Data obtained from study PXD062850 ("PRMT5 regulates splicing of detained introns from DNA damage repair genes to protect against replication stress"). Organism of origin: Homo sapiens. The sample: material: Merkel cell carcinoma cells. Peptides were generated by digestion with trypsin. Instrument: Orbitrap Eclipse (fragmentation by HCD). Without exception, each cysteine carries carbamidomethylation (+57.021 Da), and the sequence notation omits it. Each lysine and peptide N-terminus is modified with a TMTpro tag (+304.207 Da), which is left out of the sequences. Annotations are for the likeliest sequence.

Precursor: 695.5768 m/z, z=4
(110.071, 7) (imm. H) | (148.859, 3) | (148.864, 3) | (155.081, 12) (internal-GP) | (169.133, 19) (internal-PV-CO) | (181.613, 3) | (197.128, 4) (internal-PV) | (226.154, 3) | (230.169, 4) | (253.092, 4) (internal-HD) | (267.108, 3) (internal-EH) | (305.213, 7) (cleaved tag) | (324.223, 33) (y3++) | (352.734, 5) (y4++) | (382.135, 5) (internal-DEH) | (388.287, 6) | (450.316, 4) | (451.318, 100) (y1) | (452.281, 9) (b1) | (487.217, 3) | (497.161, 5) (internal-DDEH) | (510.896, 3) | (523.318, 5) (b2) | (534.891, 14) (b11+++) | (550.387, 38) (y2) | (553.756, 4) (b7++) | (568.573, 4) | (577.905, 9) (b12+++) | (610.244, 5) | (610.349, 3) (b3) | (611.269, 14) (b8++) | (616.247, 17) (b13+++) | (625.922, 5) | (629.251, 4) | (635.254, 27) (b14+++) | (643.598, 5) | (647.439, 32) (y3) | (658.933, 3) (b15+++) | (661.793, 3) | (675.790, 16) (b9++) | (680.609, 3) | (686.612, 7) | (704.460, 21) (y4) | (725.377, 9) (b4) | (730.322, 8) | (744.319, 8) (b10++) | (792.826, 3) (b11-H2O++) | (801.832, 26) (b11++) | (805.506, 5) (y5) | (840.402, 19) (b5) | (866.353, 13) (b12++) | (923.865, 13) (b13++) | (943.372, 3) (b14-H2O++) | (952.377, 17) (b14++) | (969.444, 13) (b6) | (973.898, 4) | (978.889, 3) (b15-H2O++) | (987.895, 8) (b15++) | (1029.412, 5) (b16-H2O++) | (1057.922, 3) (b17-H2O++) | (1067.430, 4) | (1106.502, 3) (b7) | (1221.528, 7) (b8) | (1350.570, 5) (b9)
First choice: FASDDEHDEHDEN[Deamidated]GATGPVK
Conf.: almost certain, 98%
Chemical formula: C105[13C]14H177N27[15N]4O45
Calculated monoisotopic mass: 2778.2866 Da
Error: -3.1 ppm
Matched intensity: 87%
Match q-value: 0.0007
From protein: Lupus La protein (SSB, P05455)
Measured neutral mass: 2778.278 Da
Residues whose order the peaks leave open: none